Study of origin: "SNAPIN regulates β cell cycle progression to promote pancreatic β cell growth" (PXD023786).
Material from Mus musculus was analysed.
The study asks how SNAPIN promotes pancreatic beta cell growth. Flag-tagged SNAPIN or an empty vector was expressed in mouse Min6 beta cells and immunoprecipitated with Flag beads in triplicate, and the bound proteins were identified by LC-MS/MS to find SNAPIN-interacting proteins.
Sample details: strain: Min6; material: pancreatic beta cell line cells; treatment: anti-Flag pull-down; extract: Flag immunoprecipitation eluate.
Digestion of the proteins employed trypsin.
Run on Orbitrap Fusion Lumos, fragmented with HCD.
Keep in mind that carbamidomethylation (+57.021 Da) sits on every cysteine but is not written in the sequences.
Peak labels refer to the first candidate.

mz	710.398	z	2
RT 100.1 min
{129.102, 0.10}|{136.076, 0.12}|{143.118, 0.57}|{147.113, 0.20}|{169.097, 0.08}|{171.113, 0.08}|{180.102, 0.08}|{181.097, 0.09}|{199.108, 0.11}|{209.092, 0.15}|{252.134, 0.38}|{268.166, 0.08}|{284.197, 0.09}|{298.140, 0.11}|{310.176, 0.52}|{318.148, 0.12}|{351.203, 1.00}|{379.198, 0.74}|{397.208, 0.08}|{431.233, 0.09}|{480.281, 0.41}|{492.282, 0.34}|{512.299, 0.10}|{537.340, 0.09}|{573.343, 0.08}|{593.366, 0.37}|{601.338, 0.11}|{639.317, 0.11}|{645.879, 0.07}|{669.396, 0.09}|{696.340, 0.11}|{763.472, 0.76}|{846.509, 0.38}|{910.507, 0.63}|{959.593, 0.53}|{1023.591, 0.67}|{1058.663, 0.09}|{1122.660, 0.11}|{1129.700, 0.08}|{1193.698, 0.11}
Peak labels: 147.113 -> y1 +K, 310.176 -> y2 +Y, 480.281 -> y4 +GI, 593.366 -> y5 +L, 763.472 -> y7 +GI, 910.507 -> y8 +M(ox), 1023.591 -> y9 +L, 512.299 -> y9++, 1122.660 -> y10 +V, 1193.698 -> y11 +A, 645.879 -> y12++ +P, 298.140 -> b3 +EPA, 397.208 -> b4 +V, 129.102 -> y1-H2O, 846.509 -> y8-CH4SO, 959.593 -> y9-CH4SO, 1058.663 -> y10-CH4SO, 1129.700 -> y11-CH4SO, 209.092 -> b2-H2O, 379.198 -> b4-H2O, 492.282 -> b5-H2O, 639.317 -> b6-H2O, 696.340 -> b7-H2O, 199.108 -> a2, 143.118 -> int AV-CO, 169.097 -> int PA, 171.113 -> int AV, 268.166 -> int PAV, 284.197 -> int AVL, 318.148 -> int LM(ox)G, 431.233 -> int AVLM(ox), 136.076 -> immonium Y
Ranking:
1) EPAVLM(ox)GILGIYK (confident)
Formula: C66H110N14O18S | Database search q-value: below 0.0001 | Protein match: SCY1-like protein 2 (Scyl2, Q8CFE4) | Taxon: Mus musculus | Precursor neutral mass: 1418.781 Da